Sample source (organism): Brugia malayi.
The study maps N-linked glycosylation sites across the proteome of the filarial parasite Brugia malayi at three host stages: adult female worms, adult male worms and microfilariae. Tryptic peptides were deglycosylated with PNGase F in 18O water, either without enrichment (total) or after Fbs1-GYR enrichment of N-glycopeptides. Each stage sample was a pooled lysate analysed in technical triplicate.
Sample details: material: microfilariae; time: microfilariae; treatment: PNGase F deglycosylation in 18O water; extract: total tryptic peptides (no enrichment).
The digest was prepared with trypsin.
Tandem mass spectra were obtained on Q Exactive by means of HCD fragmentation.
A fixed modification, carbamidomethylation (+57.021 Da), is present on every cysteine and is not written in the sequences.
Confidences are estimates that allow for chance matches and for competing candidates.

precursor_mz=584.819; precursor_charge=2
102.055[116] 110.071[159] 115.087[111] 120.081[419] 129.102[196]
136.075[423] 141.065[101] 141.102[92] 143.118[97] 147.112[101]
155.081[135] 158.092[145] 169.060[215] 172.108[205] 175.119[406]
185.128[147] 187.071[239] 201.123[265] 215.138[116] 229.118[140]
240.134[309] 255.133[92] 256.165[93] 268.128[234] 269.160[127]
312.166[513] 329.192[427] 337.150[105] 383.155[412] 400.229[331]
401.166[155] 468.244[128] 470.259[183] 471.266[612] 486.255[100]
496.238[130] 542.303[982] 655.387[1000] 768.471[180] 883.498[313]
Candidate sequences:
- EGVDILAAAPGR (confidence 99%)
Mods: none
Matched intensity: 73%
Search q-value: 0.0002
Source protein: RNA helicase (Bm492, A0A0H5S6Q1)
Location: 306-317
Protein's organism: Brugia malayi
Fragment annotation:
102.055[116][a(1)] 110.071[159][?] 115.087[111][?] 120.081[419][?] 129.102[196][?]
136.075[423][?] 141.065[101][?] 141.102[92][?] 143.118[97][?] 147.112[101][?]
155.081[135][internal PG] 158.092[145][y(1)-NH3] 169.060[215][b(2)-H2O] 172.108[205][?] 175.119[406][y(1)]
185.128[147][internal LA] 187.071[239][b(2)] 201.123[265][internal DI-CO] 215.138[116][?] 229.118[140][internal DI]
240.134[309][internal AAP] 255.133[92][?] 256.165[93][internal LAA] 268.128[234][b(3)-H2O] 269.160[127][?]
312.166[513][y(3)-NH3] 329.192[427][y(3)] 337.150[105][?] 383.155[412][b(4)-H2O] 400.229[331][y(4)]
401.166[155][b(4)] 468.244[128][?] 470.259[183][?] 471.266[612][y(5)] 486.255[100][?]
496.238[130][b(5)-H2O] 542.303[982][y(6)] 655.387[1000][y(7)] 768.471[180][y(8)] 883.498[313][y(9)]